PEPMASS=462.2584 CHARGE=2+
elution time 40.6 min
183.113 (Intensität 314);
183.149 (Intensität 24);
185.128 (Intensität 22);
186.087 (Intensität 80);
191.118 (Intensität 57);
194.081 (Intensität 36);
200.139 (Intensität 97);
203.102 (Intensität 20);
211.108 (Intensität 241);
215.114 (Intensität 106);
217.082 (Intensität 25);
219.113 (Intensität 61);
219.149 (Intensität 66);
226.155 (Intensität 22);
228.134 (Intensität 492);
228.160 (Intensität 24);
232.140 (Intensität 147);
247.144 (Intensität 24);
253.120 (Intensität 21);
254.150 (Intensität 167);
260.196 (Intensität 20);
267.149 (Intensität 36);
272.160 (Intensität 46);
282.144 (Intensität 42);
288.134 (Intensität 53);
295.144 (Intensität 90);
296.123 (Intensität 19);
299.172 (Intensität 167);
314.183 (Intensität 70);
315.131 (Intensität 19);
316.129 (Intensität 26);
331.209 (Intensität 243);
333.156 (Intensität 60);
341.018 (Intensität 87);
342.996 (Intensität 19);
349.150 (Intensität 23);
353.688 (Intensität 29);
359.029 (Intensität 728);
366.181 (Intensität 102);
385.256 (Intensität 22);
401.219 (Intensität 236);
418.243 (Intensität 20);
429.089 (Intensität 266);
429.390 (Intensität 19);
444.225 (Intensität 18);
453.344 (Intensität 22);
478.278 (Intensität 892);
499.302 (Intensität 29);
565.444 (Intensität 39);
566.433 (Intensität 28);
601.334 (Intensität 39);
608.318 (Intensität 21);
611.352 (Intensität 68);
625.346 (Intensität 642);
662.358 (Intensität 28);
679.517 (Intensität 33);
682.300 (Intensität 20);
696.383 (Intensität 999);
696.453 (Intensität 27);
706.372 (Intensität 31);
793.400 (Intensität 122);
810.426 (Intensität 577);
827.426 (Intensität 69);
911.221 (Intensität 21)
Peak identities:
  186.087 internal NA
  191.118 internal AF-CO
  200.139 a2
  211.108 b2-NH3
  215.114 y2-NH3
  219.113 internal AF
  219.149 internal FV-CO
  228.134 b2
  232.140 y2
  247.144 internal FV
  267.149 internal FF-CO
  282.144 b3-NH3
  295.144 internal FF
  299.172 b3
  314.183 y3-NH3
  331.209 y3
  333.156 internal NAF
  366.181 internal AFF
  478.278 y4
  608.318 y5-NH3
  625.346 y5
  696.383 y6
  793.400 y7-NH3
  810.426 y7
Top candidate: LNAFFVGR
Confidence: 0.99
Could also be: none in contention
Modified residues: none | Formula: C44H66N12O10 | Calculated monoisotopic mass: 922.5025 Da | Precursor error: -0.3 ppm | Share of listed intensity explained: 66% | Protein's organism: Chlorobaculum tepidum | Precursor neutral mass: 922.502 Da | Order not shown by the fragments: G7-R8

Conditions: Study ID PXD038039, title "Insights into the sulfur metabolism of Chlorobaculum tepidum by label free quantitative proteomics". The sample comes from Chlorobaculum tepidum TLS. Digestion enzyme: trypsin. The technique used to fragment the peptides was HCD.